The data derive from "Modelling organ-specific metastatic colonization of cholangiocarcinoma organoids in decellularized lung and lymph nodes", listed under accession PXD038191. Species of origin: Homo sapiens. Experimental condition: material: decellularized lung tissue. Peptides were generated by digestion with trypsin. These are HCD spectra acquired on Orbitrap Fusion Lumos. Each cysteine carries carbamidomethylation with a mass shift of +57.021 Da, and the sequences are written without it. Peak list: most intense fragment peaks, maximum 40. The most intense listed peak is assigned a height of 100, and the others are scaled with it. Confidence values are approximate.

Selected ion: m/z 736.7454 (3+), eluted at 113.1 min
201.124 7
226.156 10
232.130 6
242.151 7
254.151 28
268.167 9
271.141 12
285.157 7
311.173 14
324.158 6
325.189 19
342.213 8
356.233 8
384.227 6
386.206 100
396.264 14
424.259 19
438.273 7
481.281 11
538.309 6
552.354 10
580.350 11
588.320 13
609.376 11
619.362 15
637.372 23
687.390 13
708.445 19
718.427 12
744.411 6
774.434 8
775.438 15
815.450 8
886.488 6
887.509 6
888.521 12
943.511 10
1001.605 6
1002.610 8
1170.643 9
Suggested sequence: AAQFGLVGAAGLGGLGVGGLGVPGVGG
P(correct): 90%
Molecular formula: C99H162N28O29
Calculated monoisotopic mass: 2207.2063 Da
Bond coverage: 10 of 26
Source protein: Elastin (ELN, P15502)
Organism: Homo sapiens
Observed mass: 2207.214 Da
Termini: one end was not made by the enzyme
Annotation: y3 (232.130); y5 (386.206); b3 (271.141); b6 (588.320); b7 (687.390); b8 (744.411); b9 (815.450); b10 (886.488); b11 (943.511); b14 (1170.643); internal-AGL (242.151); internal-GVP (254.151); internal-GLGG (285.157); internal-GVPG (311.173)